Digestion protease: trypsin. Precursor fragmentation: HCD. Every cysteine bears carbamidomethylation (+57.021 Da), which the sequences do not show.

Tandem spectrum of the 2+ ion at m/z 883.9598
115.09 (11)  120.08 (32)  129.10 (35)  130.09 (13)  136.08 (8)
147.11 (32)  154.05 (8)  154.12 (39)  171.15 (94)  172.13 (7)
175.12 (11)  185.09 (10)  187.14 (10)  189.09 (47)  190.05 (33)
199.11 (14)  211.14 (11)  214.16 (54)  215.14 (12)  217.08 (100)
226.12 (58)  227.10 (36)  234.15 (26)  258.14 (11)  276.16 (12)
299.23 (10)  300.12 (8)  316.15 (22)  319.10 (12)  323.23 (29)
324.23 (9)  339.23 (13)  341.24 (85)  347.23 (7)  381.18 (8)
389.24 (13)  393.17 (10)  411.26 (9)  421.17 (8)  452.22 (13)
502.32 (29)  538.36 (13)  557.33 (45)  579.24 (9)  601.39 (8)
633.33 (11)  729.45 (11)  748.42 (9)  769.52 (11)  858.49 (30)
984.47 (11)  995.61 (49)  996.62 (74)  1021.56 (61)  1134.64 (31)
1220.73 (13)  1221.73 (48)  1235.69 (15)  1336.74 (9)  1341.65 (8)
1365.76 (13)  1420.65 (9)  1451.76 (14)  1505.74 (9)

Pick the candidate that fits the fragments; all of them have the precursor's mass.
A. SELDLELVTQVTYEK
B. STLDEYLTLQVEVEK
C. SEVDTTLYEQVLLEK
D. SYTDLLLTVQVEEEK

Best fit: C

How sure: almost certain, 99%
Identified fragments: 147.11 (y1) | 276.16 (y2) | 389.24 (y3) | 502.32 (y4) | 601.39 (y5) | 729.45 (y6) | 858.49 (y7) | 1021.56 (y8) | 1134.64 (y9) | 1235.69 (y10) | 1336.74 (y11) | 1451.76 (y12) | 217.08 (b2) | 316.15 (b3) | 129.10 (y1-H2O) | 130.09 (y1-NH3) | 258.14 (y2-H2O) | 189.09 (a2) | 421.17 (YEQ internal) | 136.08 (immonium Y)